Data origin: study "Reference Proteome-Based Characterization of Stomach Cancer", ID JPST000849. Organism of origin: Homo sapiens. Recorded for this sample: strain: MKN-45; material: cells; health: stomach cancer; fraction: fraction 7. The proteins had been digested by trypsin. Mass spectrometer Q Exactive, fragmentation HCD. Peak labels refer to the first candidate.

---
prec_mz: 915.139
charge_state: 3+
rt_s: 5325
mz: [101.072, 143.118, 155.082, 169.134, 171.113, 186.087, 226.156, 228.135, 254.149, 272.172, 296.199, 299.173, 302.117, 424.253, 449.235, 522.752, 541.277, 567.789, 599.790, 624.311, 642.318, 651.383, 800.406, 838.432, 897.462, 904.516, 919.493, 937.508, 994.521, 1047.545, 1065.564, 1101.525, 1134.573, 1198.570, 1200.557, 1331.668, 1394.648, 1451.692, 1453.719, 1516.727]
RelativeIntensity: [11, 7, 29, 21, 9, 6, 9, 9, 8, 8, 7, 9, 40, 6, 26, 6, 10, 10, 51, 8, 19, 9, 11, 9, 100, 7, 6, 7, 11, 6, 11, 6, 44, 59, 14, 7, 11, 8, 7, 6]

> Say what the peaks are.
101.07 -> imm Q, 143.12 -> a2, 155.08 -> internal GP, 171.11 -> b2, 186.09 -> internal QG, 228.14 -> internal VQ, 254.15 -> internal GPV, 272.17 -> y2, 296.20 -> internal PVV, 299.17 -> b3, 302.12 -> internal PGM(+15.99), 424.25 -> internal PVVGA, 449.24 -> y8^2+, 522.75 -> y9^2+, 541.28 -> b7, 567.79 -> y11-64^2+, 599.79 -> y11^2+, 624.31 -> b8-18, 642.32 -> b8, 800.41 -> y7, 838.43 -> b10, 897.46 -> y8, 919.49 -> b11-18, 937.51 -> b11, 994.52 -> b12, 1047.55 -> b13-18, 1065.56 -> b13, 1101.53 -> y10, 1134.57 -> y11-64, 1198.57 -> y11, 1451.69 -> y14

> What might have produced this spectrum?
AVQGGGATPVVGAVQGPVPGM(+15.99)PPMTQAPR (0.99)

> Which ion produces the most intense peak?
The peak at m/z 897.462 is assigned to y8, which represents the last 8 residues (PPMTQAPR), charge 1+.

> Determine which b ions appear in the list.
b2, b3, b7, b8, b10, b11, b12 and b13.